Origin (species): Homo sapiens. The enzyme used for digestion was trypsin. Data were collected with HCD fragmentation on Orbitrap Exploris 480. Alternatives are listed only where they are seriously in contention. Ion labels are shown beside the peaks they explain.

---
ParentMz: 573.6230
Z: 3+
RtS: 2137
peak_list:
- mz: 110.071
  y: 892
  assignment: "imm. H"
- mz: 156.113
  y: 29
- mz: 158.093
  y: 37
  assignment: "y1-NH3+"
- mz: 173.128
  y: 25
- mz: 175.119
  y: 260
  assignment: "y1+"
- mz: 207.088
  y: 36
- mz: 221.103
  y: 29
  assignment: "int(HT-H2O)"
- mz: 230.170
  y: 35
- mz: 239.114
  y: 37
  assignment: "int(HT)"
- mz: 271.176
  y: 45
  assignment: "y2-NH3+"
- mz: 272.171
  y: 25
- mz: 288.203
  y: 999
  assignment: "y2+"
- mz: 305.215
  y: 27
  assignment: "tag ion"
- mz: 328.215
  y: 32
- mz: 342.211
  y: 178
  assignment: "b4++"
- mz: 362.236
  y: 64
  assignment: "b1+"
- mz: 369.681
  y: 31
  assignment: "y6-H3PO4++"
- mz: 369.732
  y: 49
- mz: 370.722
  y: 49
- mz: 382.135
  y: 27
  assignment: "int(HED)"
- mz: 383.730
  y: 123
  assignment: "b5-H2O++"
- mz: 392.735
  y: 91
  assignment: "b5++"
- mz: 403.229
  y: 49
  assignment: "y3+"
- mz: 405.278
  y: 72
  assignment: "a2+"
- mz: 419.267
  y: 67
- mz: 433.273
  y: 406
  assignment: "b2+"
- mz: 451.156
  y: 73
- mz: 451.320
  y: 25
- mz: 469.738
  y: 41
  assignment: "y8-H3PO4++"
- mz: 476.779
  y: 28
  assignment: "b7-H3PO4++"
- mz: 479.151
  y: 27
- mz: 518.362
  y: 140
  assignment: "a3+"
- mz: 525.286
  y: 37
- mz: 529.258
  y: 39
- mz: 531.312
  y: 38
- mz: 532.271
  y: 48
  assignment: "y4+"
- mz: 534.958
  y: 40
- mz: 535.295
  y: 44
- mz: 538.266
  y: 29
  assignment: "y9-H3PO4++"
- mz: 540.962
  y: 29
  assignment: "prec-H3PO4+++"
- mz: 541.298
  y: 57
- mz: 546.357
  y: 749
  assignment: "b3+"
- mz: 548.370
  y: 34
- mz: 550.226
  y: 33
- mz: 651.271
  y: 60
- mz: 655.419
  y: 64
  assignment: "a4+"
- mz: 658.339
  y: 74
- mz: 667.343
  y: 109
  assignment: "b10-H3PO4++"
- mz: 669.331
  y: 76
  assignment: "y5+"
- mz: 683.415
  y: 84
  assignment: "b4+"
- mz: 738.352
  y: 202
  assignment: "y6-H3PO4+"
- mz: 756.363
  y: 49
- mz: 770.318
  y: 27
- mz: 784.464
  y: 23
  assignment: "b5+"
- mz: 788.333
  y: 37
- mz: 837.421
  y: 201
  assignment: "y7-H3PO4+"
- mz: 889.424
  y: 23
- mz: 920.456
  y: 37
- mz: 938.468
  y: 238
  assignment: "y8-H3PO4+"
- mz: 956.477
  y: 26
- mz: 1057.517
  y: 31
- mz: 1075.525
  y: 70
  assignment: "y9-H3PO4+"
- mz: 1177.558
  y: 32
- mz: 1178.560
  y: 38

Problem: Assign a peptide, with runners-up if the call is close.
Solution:
  [TMTpro]-GALHTVS[Phospho]HEDIR (confidence 99%)

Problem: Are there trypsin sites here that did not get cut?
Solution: The peptide contains none.